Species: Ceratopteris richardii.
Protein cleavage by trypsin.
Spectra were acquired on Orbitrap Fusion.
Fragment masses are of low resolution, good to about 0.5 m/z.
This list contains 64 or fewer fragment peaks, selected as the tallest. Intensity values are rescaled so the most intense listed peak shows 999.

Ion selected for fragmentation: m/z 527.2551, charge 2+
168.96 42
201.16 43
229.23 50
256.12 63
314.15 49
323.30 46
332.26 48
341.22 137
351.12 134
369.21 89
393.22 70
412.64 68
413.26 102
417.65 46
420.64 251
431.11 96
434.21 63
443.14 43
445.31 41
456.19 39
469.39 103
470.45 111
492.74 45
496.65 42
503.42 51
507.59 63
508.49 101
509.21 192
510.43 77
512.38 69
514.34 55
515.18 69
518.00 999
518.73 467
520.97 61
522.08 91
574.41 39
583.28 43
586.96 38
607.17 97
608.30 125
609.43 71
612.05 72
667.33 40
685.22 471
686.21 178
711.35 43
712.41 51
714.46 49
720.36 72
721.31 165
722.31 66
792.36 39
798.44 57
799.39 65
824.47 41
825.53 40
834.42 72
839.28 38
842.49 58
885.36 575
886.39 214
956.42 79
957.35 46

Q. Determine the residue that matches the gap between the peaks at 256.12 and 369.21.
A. Gap of 113.09 observed, consistent with residue mass 113.08 for leucine or isoleucine (L/I).

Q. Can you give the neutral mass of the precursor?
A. With 1.00728 as the proton mass, (m/z − 1.00728) × 2 = 1052.496 Da.

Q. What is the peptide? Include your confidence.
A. PASIYESMR
How sure: 0.99
Could also be: none found

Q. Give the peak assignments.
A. 168.96 = b2, 256.12 = b3, 351.12 = b4-H2O, 369.21 = b4, 393.22 = y3, 443.14 = y7++, 518.00 = precursor-H2O++, 522.08 = y4, 667.33 = y5-H2O, 685.22 = y5, 686.21 = y5 iso1, 720.36 = a7, 798.44 = y6, 885.36 = y7, 886.39 = y7 iso1, 956.42 = y8, 957.35 = y8 iso1

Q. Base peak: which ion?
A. At m/z 518.00: precursor-H2O++, corresponding to the whole peptide after loss of water.

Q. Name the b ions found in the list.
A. b2, b3 and b4.

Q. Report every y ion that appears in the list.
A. y3, y4, y5, y6, y7 and y8.

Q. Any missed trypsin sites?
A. None.